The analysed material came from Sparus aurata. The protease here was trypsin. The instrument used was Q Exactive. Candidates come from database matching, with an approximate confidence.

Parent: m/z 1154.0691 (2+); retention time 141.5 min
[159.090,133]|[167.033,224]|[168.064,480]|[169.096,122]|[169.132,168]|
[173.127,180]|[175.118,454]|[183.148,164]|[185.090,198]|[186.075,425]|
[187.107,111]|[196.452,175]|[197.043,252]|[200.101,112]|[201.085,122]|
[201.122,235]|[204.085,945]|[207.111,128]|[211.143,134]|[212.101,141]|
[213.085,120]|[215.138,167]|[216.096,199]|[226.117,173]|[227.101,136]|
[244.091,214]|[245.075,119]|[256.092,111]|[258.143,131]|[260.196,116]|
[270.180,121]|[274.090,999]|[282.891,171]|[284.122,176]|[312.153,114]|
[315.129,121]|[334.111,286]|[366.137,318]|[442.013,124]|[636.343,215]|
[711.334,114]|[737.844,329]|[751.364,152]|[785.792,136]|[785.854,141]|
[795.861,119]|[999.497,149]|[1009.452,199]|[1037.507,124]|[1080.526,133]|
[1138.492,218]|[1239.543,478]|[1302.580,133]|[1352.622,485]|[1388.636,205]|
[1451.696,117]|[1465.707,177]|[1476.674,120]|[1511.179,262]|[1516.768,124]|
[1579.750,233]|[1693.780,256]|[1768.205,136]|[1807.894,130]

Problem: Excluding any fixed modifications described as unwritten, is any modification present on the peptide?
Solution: No modifications to list.

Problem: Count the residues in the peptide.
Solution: 20 amino acid residues.

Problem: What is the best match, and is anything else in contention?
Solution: SVNEALNNLLTEEEDYQGLR
Assignment confidence: very likely

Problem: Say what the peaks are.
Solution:
169.096 → b2-H2O
175.118 → y1
187.107 → b2
284.122 → b3-NH3
315.129 → internal-NEA
636.343 → y5
711.334 → b7-NH3
751.364 → y6
1009.452 → y8
1138.492 → y9
1239.543 → y10
1352.622 → y11
1465.707 → y12
1579.750 → y13
1693.780 → y14

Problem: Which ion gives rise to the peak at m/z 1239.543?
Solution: The peak at m/z 1239.543 is the ion y10, which here means the last 10 residues (TEEEDYQGLR), charge 1+.

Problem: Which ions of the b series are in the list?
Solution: b2.